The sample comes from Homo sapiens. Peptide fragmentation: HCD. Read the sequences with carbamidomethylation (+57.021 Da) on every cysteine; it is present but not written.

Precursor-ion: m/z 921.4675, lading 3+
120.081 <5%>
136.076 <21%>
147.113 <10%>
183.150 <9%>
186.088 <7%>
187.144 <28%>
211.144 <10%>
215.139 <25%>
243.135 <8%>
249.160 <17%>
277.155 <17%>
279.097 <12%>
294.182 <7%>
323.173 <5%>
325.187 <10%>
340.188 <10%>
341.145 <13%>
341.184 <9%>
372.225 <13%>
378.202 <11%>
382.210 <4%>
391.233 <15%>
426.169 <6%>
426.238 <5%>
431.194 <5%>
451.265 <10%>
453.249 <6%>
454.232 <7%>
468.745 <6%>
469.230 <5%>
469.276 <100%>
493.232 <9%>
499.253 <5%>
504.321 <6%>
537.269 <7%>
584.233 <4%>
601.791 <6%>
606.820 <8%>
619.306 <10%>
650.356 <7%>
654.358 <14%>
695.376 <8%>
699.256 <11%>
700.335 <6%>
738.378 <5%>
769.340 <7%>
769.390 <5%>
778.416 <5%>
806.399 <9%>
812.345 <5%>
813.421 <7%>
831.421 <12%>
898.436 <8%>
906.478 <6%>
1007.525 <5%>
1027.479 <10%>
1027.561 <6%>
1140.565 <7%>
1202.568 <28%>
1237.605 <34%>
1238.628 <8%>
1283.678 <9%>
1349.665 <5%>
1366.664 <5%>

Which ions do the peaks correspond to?
147.113 → y1 +K
372.225 → y4 +PGA
469.276 → y5 +P
654.358 → y7 +GQ
769.390 → y8 +D
898.436 → y9 +E
1027.479 → y10 +E
1140.565 → y11 +L
1237.605 → y12 +P
619.306 → y12^2+
1366.664 → y13 +E
277.155 → b2 +YI
378.202 → b3 +T
831.421 → b8
1027.561 → b10 +PV
1283.678 → b13 +QGA
700.335 → b7-H2O
813.421 → b8-H2O
249.160 → a2
183.150 → internal LP-CO
186.088 → internal QG
187.144 → internal IT-CO
211.144 → internal LP
215.139 → internal IT
243.135 → internal LE
323.173 → internal QPP
325.187 → internal PVQ
340.188 → internal LEP
341.145 → internal PGAD
382.210 → internal PVQG
453.249 → internal PVQGA
454.232 → internal PGADL
469.230 → internal EPLE
136.076 → immonium Y

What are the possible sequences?
  YITPGADLPVQGALEPLEEDGQPPGAK - 99%

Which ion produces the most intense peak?
The m/z 469.276 peak is y5, meaning the last 5 residues (PPGAK), charge 1+.

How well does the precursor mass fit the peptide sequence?
The calculated m/z equals 921.4676; accordingly, the error equals -0.1 ppm.